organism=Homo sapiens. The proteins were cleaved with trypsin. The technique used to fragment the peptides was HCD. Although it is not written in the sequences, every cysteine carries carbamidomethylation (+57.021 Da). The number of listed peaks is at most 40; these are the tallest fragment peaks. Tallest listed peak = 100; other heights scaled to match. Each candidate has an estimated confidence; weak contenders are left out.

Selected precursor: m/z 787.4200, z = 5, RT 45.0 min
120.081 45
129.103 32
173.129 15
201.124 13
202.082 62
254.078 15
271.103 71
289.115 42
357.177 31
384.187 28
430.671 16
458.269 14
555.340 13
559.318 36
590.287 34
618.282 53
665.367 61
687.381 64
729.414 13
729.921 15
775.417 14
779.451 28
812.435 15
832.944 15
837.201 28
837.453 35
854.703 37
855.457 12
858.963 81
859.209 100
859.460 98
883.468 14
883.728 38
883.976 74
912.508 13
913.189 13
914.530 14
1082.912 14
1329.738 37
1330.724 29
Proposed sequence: SNSLVSTFTMEKRGFYESLAKVKPGNFKVQTVSPR, probability 60% / something unlisted, probability 40%
Precursor neutral mass: 3932.064 Da
What each peak is:
b3-H2O: 271.103
y6: 687.381
b2: 202.082
y12^2+: 665.367
imm F: 120.081
b3: 289.115
y12: 1329.738
y5: 559.318
b4-H2O: 384.187
y13^2+ 13C: 729.921
y8: 914.530
b29^3+: 1082.912
y4: 458.269
y13^2+: 729.414